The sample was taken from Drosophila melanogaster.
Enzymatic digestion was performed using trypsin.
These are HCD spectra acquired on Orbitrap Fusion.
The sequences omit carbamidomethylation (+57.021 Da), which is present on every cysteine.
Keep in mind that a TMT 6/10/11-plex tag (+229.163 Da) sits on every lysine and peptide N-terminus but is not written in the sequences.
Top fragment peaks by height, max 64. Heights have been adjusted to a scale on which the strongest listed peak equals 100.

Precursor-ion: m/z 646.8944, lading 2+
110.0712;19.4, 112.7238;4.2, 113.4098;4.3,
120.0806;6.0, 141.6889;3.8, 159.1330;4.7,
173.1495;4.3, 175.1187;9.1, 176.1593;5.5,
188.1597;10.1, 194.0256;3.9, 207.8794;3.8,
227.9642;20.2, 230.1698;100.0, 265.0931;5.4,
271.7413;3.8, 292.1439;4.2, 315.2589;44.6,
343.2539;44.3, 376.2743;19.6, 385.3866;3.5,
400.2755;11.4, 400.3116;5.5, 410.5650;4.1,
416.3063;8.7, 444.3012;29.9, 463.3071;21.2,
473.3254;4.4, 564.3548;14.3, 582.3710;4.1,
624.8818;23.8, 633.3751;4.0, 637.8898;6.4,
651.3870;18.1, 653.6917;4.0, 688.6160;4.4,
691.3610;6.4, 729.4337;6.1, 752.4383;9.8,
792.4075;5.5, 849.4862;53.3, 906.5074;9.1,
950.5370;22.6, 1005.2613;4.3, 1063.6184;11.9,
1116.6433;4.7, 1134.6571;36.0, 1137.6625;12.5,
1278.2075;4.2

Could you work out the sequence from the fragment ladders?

In neutral form, the 2+ precursor at m/z 646.8944 has a mass of 1291.774 Da.

The y ions, taken from the C-terminus, build up from water plus a proton (19.018):
y1 376.2743: +357.2565 = K(+229.16)
y2 463.3071: +87.0328 = S
y3 564.3548: +101.0477 = T
y4 651.3870: +87.0322 = S
y5 752.4383: +101.0513 = T
y6 849.4862: +97.0479 = P
y7 950.5370: +101.0508 = T
Delta (MH+ - last y): 342.24 = L/I with the terminal +229.16

Reading the b ions from the N-terminus, with a proton (1.007) as the start:
b1 343.2539: +342.2466 = L/I with the terminal +229.16
b2 444.3012: +101.0473 = T
b? 729.4337: +285.1325 = a mass that would fit E + R, or V + W
Interval from the last b ion to the full peptide (MH+ less H2O): 545.34 = a gap of unknown composition

Peptide matched to the spectrum: ITPTSTSK, computed mass 1291.775 Da. Caveat: nothing in these steps tells L from I.

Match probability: 99%
What each peak is:
376.2743,y1
463.3071,y2
564.3548,y3
651.3870,y4
752.4383,y5
849.4862,y6
950.5370,y7
343.2539,b1
444.3012,b2
729.4337,b5
633.3751,y4-18
315.2589,a1
416.3063,a2
637.8898,p-18(2+)
230.1698,intact tag